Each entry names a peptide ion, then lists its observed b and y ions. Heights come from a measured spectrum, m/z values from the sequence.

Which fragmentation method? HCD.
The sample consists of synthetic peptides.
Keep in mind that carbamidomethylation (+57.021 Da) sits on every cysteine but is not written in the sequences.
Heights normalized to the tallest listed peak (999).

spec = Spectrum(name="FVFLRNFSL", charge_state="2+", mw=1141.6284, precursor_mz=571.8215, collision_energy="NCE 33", mz_values=[132.102, 247.144, 394.213, 448.753, 636.346, 663.398, 749.430, 777.441, 896.499, 924.509, 995.567, 1011.541], intensity_values=[60, 170, 20, 40, 100, 10, 180, 60, 999, 50, 80, 40], annotation=["y1", "b2", "b3", "y7^2", "y5", "b5", "y6", "b6", "y7", "b7", "y8", "b8"])

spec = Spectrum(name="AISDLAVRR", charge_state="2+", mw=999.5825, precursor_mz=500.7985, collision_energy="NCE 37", mz_values=[175.119, 185.128, 251.166, 272.160, 307.708, 331.220, 365.222, 387.187, 408.738, 430.288, 465.280, 571.309, 614.410, 729.437, 816.469, 826.478], intensity_values=[659, 360, 50, 50, 999, 40, 60, 190, 270, 70, 180, 30, 140, 70, 320, 80], annotation=["y1", "b2", "y4^2", "b3", "y5^2", "y2", "y6^2", "b4", "y7^2", "y3", "y8^2", "b6", "y5", "y6", "y7", "b8"])

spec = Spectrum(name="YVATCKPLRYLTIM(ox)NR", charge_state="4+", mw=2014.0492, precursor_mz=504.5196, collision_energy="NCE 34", mz_values=[175.119, 263.139, 275.144, 289.162, 334.176, 436.197, 527.618, 541.792, 549.281, 561.301, 584.980, 598.334, 618.003, 646.861, 650.329, 683.371, 710.908, 733.895, 763.413, 790.924, 841.447, 876.966, 926.476], intensity_values=[120, 140, 10, 20, 20, 110, 70, 20, 70, 170, 300, 60, 80, 999, 110, 10, 220, 10, 20, 260, 140, 40, 20], annotation=["y1", "b2", "y4^2", "y2", "b3", "y3", "y12^3", "y8^2", "y4", "y13^3", "y14^3", "y9^2", "y15^3", "y10^2", "y5", "b11^2", "y11^2", "b12^2", "y6", "y12^2", "y13^2", "y14^2", "y7"])

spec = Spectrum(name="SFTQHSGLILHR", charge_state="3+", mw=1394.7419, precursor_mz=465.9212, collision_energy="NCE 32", mz_values=[156.593, 175.119, 213.135, 235.108, 269.677, 312.178, 398.245, 425.262, 466.775, 486.251, 530.804, 538.346, 581.328, 601.273, 651.430, 654.862, 688.305, 708.452, 745.326, 795.484, 858.410, 932.542, 971.495], intensity_values=[50, 400, 100, 240, 100, 480, 50, 999, 829, 30, 40, 460, 609, 50, 100, 110, 10, 490, 70, 859, 200, 480, 30], annotation=["y2^2", "y1", "y3^2", "b2", "y4^2", "y2", "y7^2", "y3", "y8^2", "b9^2", "y9^2", "y4", "y10^2", "b5", "y5", "y11^2", "b6", "y6", "b7", "y7", "b8", "y8", "b9"])

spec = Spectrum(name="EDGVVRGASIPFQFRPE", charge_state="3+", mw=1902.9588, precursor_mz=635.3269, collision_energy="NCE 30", mz_values=[148.060, 245.077, 245.113, 302.098, 338.674, 401.214, 412.208, 436.217, 460.735, 517.277, 541.285, 548.283, 656.336, 676.341, 702.873, 752.407, 784.395, 801.941, 823.410, 830.452, 871.427, 887.965, 920.462, 984.511, 1228.632], intensity_values=[20, 30, 40, 20, 20, 60, 20, 30, 999, 20, 10, 310, 20, 539, 10, 60, 20, 10, 370, 130, 290, 30, 729, 390, 10], annotation=["y1", "b2", "y2", "b3", "y5^2", "y3", "y6^2", "b9^2", "y7^2", "y8^2", "b11^2", "y4", "b6", "y5", "y12^2", "y13^2", "b8", "y14^2", "y6", "y15^2", "b9", "y16^2", "y7", "b10", "b12"])

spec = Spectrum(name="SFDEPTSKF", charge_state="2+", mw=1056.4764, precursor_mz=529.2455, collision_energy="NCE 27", mz_values=[166.086, 235.108, 290.160, 294.181, 350.135, 381.213, 479.177, 482.261, 485.729, 579.314, 677.278, 708.356, 764.310, 823.383, 892.405, 970.452], intensity_values=[70, 360, 20, 60, 290, 70, 110, 30, 50, 689, 10, 170, 20, 999, 30, 30], annotation=["y1", "b2", "y5^2", "y2", "b3", "y3", "b4", "y4", "y8^2", "y5", "b6", "y6", "b7", "y7", "b8", "y8"])

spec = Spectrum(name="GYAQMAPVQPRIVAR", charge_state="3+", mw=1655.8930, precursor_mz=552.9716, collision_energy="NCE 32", mz_values=[175.119, 221.092, 292.129, 356.235, 420.188, 420.264, 469.798, 518.325, 553.843, 619.364, 683.393, 718.911, 1035.642], intensity_values=[60, 210, 80, 20, 10, 30, 30, 559, 709, 999, 360, 370, 10], annotation=["y1", "b2", "b3", "y6^2", "b4", "y7^2", "y8^2", "y9^2", "y10^2", "y11^2", "y12^2", "y13^2", "y9"])

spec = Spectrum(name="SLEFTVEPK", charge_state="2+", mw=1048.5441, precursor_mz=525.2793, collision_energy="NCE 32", mz_values=[147.113, 201.123, 244.166, 287.166, 330.166, 373.208, 472.277, 477.234, 573.324, 578.282, 720.393, 849.435], intensity_values=[130, 799, 999, 20, 210, 190, 150, 90, 410, 20, 739, 969], annotation=["y1", "b2", "y2", "y5^2", "b3", "y3", "y4", "b4", "y5", "b5", "y6", "y7"])

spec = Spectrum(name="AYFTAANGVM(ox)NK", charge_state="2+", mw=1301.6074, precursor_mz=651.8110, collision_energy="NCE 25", mz_values=[147.113, 235.108, 261.156, 382.176, 408.191, 410.703, 461.227, 483.224, 507.260, 534.761, 554.261, 564.281, 616.292, 625.298, 678.324, 739.341, 749.361, 796.362, 820.398, 895.431, 921.446, 1042.466, 1068.514], intensity_values=[50, 889, 150, 310, 290, 40, 70, 240, 70, 559, 150, 340, 50, 100, 569, 40, 999, 30, 839, 20, 959, 20, 539], annotation=["y1", "b2", "y2", "b3", "y3", "y8^2", "y9^2", "b4", "y4", "y10^2", "b5", "y5", "y11^2", "b6", "y6", "b7", "y7", "b8", "y8", "b9", "y9", "b10", "y10"])

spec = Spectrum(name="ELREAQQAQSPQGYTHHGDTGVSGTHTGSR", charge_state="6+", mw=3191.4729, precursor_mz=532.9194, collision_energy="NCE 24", mz_values=[243.134, 279.143, 300.161, 319.172, 358.178, 364.190, 401.694, 411.194, 420.220, 428.220, 456.880, 463.738, 479.739, 502.566, 527.767, 528.278, 530.263, 536.249, 557.279, 571.283, 587.776, 590.603, 599.315, 609.610, 616.287, 619.810, 652.297, 658.327, 673.652, 684.647, 684.816, 713.658, 715.348, 727.373, 753.346, 756.344, 764.684, 780.023, 802.380, 803.869, 855.432, 913.912, 926.469, 1141.560], intensity_values=[10, 30, 20, 20, 20, 90, 140, 40, 80, 140, 50, 120, 30, 50, 110, 90, 230, 240, 10, 210, 10, 140, 120, 999, 70, 30, 140, 10, 50, 669, 60, 370, 20, 150, 20, 20, 20, 30, 40, 10, 40, 20, 40, 10], annotation=["b2", "y5^2", "b5^2", "y3", "y7^2", "b6^2", "y8^2", "y13^3", "y4", "b7^2", "y14^3", "b8^2", "y10^2", "y15^3", "b9^2", "b4", "y11^2", "y16^3", "y5", "b10^2", "y12^2", "y17^3", "b5", "y18^3", "y13^2", "b11^2", "y19^3", "y6", "b18^3", "y20^3", "y14^2", "y21^3", "y7", "b6", "y15^2", "y22^3", "b21^3", "y23^3", "y8", "y16^2", "b7", "y18^2", "b8", "b10"])

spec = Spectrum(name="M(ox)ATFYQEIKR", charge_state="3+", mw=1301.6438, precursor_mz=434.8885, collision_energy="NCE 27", mz_values=[175.119, 208.653, 219.080, 273.174, 303.214, 320.127, 337.203, 416.298, 418.735, 467.196, 492.269, 542.793, 545.341, 578.311, 630.259, 673.399, 836.462, 983.531], intensity_values=[210, 190, 340, 20, 240, 40, 200, 350, 999, 40, 719, 819, 719, 370, 30, 519, 490, 90], annotation=["y1", "y3^2", "b2", "y4^2", "y2", "b3", "y5^2", "y3", "y6^2", "b4", "y7^2", "y8^2", "y4", "y9^2", "b5", "y5", "y6", "y7"])

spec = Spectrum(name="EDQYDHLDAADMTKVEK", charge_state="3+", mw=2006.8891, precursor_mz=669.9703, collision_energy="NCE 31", mz_values=[147.113, 245.077, 276.155, 302.687, 368.207, 373.135, 375.224, 425.721, 461.239, 496.758, 503.319, 554.271, 604.366, 610.813, 679.343, 735.407, 736.856, 818.388, 850.434, 882.417, 901.369, 921.471, 939.931, 992.508, 1016.396, 1087.433, 1107.535, 1220.619, 1273.497], intensity_values=[400, 80, 280, 80, 440, 160, 360, 400, 280, 280, 320, 160, 719, 80, 400, 559, 480, 799, 999, 280, 80, 320, 240, 280, 160, 120, 400, 160, 120], annotation=["y1", "b2", "y2", "y5^2", "y6^2", "b3", "y3", "y7^2", "y8^2", "y9^2", "y4", "y10^2", "y5", "y11^2", "y12^2", "y6", "y13^2", "y14^2", "y7", "y15^2", "b7", "y8", "y16^2", "y9", "b8", "b9", "y10", "y11", "b11"])